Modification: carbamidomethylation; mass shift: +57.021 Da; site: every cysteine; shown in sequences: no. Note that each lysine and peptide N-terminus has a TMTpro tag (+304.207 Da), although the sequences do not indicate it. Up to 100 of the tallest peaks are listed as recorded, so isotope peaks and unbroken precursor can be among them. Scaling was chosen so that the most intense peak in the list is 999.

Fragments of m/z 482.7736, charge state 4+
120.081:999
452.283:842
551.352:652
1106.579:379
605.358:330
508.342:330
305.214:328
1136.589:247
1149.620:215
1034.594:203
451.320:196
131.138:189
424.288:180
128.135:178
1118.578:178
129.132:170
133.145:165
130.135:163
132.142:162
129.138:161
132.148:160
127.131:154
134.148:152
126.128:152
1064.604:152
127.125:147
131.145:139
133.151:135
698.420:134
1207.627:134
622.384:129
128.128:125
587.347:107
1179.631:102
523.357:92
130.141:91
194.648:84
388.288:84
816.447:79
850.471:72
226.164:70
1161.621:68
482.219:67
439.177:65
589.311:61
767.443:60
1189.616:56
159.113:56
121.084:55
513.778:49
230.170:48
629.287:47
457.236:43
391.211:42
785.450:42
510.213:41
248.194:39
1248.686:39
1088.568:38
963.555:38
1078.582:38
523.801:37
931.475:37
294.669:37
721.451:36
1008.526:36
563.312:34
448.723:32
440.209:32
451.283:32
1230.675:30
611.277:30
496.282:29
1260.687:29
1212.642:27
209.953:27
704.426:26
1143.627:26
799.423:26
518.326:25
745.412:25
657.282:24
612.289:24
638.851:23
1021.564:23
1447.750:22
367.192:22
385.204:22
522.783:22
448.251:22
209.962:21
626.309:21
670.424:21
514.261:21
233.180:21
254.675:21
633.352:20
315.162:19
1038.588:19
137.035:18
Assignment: FVFSVLDAVNGK with an aluminium ion in place of three protons (+23.958 Da); the site is not settled, probability 90%
Species: Python bivittatus
Ion assignments:
- imm(F), 120.08
- b1, 452.28
- b2, 551.35
- y3-NH3, 605.36
- y2, 508.34
- whole tag, 305.21
- b7, 1136.59
- y1, 451.32
- reporter ion, 131.14
- a1, 424.29
- reporter ion, 128.14
- b7-H2O, 1118.58
- reporter ion, 129.13
- reporter ion, 133.15
- reporter ion, 130.14
- reporter ion, 132.14
- reporter ion, 129.14
- reporter ion, 132.15
- reporter ion, 127.13
- reporter ion, 134.15
- reporter ion, 126.13
- reporter ion, 127.13
- reporter ion, 131.15
- reporter ion, 133.15
- b3, 698.42
- b8, 1207.63
- y3, 622.38
- reporter ion, 128.13
- a8, 1179.63
- a2, 523.36
- reporter ion, 130.14
- y1 2+, 226.16
- internal-SVLD[Cation:Al], 439.18
- b4-H2O, 767.44
- b8-H2O, 1189.62
- imm(F) isotope, 121.08
- y7-H2O 2+, 513.78
- y6-H2O 2+, 457.24
- b4, 785.45
- y6, 931.48
- y4, 721.45
- y8-H2O 2+, 563.31
- y9-H2O, 1212.64
- y4-NH3, 704.43
- y8, 1143.63
- y7 2+, 522.78
- a3, 670.42
- y2 2+, 254.68

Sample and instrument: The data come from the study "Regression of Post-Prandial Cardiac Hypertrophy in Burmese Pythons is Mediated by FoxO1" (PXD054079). This one is from Python bivittatus. The peptides come from proteins digested with trypsin. Note that the instrument was Q Exactive HF-X. Processing: isotope clusters collapsed and converted to charge 1; other peaks left as measured.